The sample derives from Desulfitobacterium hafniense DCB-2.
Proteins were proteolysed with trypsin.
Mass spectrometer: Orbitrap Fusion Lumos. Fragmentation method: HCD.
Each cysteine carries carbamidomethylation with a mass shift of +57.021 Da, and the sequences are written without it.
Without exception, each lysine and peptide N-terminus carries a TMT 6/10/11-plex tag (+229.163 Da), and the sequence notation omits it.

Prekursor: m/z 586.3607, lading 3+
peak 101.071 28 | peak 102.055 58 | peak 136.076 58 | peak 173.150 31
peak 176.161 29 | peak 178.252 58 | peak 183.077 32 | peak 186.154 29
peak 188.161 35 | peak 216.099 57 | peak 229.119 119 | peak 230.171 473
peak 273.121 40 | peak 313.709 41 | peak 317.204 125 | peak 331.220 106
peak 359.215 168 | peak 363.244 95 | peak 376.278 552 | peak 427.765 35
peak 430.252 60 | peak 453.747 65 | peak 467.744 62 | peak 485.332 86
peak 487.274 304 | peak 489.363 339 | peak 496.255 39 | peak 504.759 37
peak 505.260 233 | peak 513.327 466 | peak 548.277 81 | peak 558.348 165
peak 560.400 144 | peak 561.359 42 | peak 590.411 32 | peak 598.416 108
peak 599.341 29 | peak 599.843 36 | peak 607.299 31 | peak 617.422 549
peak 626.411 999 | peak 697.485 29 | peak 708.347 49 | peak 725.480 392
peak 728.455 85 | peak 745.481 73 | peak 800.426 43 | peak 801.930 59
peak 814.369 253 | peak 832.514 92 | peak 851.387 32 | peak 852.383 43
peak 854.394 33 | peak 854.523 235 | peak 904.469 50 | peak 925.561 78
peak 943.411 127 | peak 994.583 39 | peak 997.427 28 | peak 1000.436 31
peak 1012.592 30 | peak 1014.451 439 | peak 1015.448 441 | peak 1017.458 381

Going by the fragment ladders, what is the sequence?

The precursor is at m/z 586.3607, its charge is 3+, and its neutral mass is 1756.060 Da.

y series, C-terminal end first, starting from the mass of water plus a proton (19.018):
y1 376.278: +357.260 = K(+229.16)
y2 489.363: +113.085 = L/I
y3 560.400: +71.037 = A
y4 617.422: +57.022 = G
y5 745.481: +128.059 = Q
y6 832.514: +87.033 = S
MH+ - last y ion: 924.55 = a gap of unknown composition

b ladder as read from the N-terminus, with a proton (1.007) as the base:
b1 317.204: +316.197 = S with the terminal +229.16
b3 513.327: +196.123 = a gap that may be P + V (this step gives no order)
b4 626.411: +113.084 = L/I
b5 725.480: +99.069 = V
b6 854.523: +129.043 = tentatively E
b7 925.561: +71.038 = A
b8 1012.592: +87.031 = S

The steps fix S<196.123>LV<129.043>ASQGALK, where a mass stands for residues that they leave open. Read L as L or I.

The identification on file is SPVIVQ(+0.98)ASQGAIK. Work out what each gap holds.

196.123: PV, 196.121 by calculation
129.043: Q(+0.98), 129.043 by calculation
Total: 1756.050 Da calculated, 1756.060 Da from the precursor.

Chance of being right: 99%
Explained peaks: 101.071 is imm(Q); 216.099 is int. SQ; 229.119 is int. VQ(+0.98); 230.171 is whole tag; 273.121 is int. SQG; 317.204 is b1+; 376.278 is y1+; 485.332 is a3+; 489.363 is y2+; 513.327 is b3+; 560.400 is y3+; 598.416 is a4+; 617.422 is y4+; 626.411 is b4+; 697.485 is a5+; 725.480 is b5+; 728.455 is y5-NH3+; 745.481 is y5+; 832.514 is y6+; 854.523 is b6+; 925.561 is b7+; 994.583 is b8-H2O+; 1012.592 is b8+